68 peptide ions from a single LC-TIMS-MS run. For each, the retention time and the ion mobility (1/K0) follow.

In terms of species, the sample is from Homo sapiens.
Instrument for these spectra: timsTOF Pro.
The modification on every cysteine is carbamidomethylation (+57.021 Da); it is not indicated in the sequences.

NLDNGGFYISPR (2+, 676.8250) RT 53.6 min; 1/K0 = 0.975
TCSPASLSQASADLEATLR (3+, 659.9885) RT 73.2 min; 1/K0 = 0.948
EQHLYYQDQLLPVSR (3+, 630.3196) RT 57.0 min; 1/K0 = 0.865
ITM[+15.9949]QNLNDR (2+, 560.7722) RT 20.9 min; 1/K0 = 0.871
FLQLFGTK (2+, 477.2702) RT 65.9 min; 1/K0 = 0.832
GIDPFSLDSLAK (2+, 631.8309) RT 77.4 min; 1/K0 = 0.935
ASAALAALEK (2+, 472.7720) RT 38.2 min; 1/K0 = 0.844
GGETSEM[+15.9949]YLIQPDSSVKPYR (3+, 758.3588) RT 49.9 min; 1/K0 = 0.963
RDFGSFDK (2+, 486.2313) RT 25.3 min; 1/K0 = 0.832
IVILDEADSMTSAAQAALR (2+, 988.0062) RT 87.6 min; 1/K0 = 1.160
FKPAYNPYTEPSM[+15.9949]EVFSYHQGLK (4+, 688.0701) RT 57.8 min; 1/K0 = 0.948
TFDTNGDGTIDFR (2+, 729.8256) RT 52.8 min; 1/K0 = 0.990
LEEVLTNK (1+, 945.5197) RT 30.9 min; 1/K0 = 1.229
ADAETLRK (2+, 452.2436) RT 0.9 min; 1/K0 = 0.792
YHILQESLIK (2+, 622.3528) RT 48.6 min; 1/K0 = 0.951
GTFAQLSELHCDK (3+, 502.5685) RT 43.3 min; 1/K0 = 0.812
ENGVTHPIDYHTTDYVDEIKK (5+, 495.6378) RT 46.4 min; 1/K0 = 0.805
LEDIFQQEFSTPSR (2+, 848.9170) RT 69.5 min; 1/K0 = 1.058
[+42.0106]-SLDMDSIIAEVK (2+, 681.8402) RT 89.6 min; 1/K0 = 0.997
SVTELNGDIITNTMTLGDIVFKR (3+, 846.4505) RT 98.6 min; 1/K0 = 1.040
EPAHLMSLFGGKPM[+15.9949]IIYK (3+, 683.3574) RT 66.1 min; 1/K0 = 0.951
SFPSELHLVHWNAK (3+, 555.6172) RT 56.2 min; 1/K0 = 0.867
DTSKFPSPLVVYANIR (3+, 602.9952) RT 75.5 min; 1/K0 = 0.927
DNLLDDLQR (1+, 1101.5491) RT 61.5 min; 1/K0 = 1.224
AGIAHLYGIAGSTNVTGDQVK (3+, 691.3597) RT 53.3 min; 1/K0 = 0.918
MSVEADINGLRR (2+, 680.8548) RT 44.2 min; 1/K0 = 1.008
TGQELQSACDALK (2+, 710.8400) RT 39.5 min; 1/K0 = 0.967
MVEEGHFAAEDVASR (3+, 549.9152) RT 38.2 min; 1/K0 = 0.788
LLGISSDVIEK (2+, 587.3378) RT 60.3 min; 1/K0 = 0.923
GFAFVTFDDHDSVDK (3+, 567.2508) RT 63.7 min; 1/K0 = 0.824
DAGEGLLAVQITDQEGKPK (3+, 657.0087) RT 58.0 min; 1/K0 = 0.940
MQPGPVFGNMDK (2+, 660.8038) RT 48.5 min; 1/K0 = 0.926
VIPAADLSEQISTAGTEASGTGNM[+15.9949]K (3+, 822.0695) RT 59.5 min; 1/K0 = 1.039
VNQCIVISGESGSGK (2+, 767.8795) RT 35.2 min; 1/K0 = 1.004
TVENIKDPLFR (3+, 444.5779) RT 48.8 min; 1/K0 = 0.789
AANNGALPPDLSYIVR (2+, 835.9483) RT 72.0 min; 1/K0 = 1.077
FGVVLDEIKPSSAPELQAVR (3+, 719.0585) RT 72.4 min; 1/K0 = 0.905
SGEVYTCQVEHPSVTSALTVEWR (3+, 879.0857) RT 68.0 min; 1/K0 = 0.980
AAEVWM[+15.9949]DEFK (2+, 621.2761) RT 49.7 min; 1/K0 = 0.940
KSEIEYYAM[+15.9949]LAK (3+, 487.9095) RT 47.3 min; 1/K0 = 0.773
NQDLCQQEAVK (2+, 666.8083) RT 24.1 min; 1/K0 = 0.935
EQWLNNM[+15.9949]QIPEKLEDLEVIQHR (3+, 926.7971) RT 73.5 min; 1/K0 = 1.094
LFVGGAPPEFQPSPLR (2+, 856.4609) RT 72.5 min; 1/K0 = 1.077
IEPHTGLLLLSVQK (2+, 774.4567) RT 61.4 min; 1/K0 = 1.067
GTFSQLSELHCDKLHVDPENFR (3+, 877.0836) RT 59.9 min; 1/K0 = 1.011
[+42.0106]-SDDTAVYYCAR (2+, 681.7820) RT 37.8 min; 1/K0 = 0.960
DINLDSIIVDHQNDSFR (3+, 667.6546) RT 74.1 min; 1/K0 = 0.874
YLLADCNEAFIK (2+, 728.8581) RT 63.4 min; 1/K0 = 1.035
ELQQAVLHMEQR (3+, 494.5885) RT 41.7 min; 1/K0 = 0.818
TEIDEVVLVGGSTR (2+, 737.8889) RT 59.7 min; 1/K0 = 0.997
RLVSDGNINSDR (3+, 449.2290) RT 22.3 min; 1/K0 = 0.771
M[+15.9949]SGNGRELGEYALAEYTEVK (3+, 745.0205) RT 53.3 min; 1/K0 = 1.022
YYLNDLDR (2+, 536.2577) RT 44.6 min; 1/K0 = 0.890
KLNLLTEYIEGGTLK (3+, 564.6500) RT 71.2 min; 1/K0 = 0.840
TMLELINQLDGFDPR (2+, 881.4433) RT 97.1 min; 1/K0 = 1.102
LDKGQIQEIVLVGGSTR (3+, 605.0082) RT 59.0 min; 1/K0 = 0.909
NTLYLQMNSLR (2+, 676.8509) RT 58.7 min; 1/K0 = 0.980
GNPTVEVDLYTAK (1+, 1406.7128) RT 62.5 min; 1/K0 = 1.244
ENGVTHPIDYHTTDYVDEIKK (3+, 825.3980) RT 46.4 min; 1/K0 = 1.000
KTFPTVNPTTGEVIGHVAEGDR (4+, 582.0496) RT 51.4 min; 1/K0 = 0.858
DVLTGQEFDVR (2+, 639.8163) RT 56.8 min; 1/K0 = 0.952
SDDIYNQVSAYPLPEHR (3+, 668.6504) RT 56.1 min; 1/K0 = 0.902
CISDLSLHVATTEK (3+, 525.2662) RT 47.6 min; 1/K0 = 0.869
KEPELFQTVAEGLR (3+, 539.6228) RT 65.1 min; 1/K0 = 0.801
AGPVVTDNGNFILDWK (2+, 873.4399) RT 80.3 min; 1/K0 = 1.098
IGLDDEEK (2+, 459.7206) RT 28.9 min; 1/K0 = 0.827
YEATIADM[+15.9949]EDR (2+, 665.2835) RT 31.0 min; 1/K0 = 0.932
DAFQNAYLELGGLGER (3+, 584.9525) RT 82.5 min; 1/K0 = 0.869